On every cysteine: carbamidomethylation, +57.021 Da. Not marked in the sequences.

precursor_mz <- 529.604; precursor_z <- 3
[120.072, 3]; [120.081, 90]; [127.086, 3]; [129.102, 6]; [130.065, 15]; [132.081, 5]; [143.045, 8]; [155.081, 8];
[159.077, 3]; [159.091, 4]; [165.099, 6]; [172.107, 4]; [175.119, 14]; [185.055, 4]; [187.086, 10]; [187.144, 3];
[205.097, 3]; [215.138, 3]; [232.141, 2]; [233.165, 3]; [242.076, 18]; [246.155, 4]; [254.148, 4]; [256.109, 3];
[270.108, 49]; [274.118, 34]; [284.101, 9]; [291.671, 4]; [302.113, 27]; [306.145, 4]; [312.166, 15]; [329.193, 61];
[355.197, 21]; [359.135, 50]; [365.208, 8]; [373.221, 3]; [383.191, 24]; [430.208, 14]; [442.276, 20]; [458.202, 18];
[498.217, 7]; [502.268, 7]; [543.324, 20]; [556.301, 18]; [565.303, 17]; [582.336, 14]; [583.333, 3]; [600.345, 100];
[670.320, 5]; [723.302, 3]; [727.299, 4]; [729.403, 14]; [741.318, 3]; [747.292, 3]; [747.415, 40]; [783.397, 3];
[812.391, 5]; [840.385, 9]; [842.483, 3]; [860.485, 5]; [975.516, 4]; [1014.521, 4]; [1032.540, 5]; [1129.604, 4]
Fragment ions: y1 at 175.119; y2 at 232.141; y3 at 329.193; y3^2 at 165.099; y4 at 442.276; y5 at 543.324; y6 at 600.345; y7 at 747.415; y8 at 860.485; y9 at 975.516; y10 at 1032.540; y11 at 1129.604; y11^2 at 565.303; b2 at 302.113; b3 at 359.135; b4 at 458.202; b7 at 727.299; b8 at 840.385; y3-NH3 at 312.166; y6-H2O at 582.336; y6-H2O^2 at 291.671; y7-H2O at 729.403; y7-H2O^2 at 365.208; y8-H2O at 842.483; y10-H2O at 1014.521; y11-H2O^2 at 556.301; b2-H2O at 284.101; a2 at 274.118; a4 at 430.208; a8 at 812.391; int PG-CO at 127.086; int PG at 155.081; int GT at 159.077; int TL-CO at 187.144; int FG at 205.097; int TL at 215.138; int GVP at 254.148; int PGD at 270.108; int FGT at 306.145; int PGDL at 383.191; immonium F at 120.081; immonium W at 159.091
Leading candidate: DWGVPGDLFGTLPGR
Match confidence: 99%
Modified residues: none
Calculated monoisotopic mass: 1585.7889 Da
Intensity explained: 84%
Bonds covered: 13 of 14
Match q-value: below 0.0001
Taxon: Marchantia polymorpha
Neutral mass: 1585.790 Da

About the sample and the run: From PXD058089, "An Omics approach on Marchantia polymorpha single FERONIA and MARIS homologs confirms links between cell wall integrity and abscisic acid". This sample is of Marchantia polymorpha origin. Sample details: run type: fraction series; material: thallus with rhizoids; pooled conditions: Tak-1, Tak-2, Mpfer-1, Mpmri-1; extract: strong cation exchange fractionation; fraction: SCX fraction 8. The digesting enzyme was trypsin. Acquisition details: instrument Q Exactive Plus, fragmentation HCD.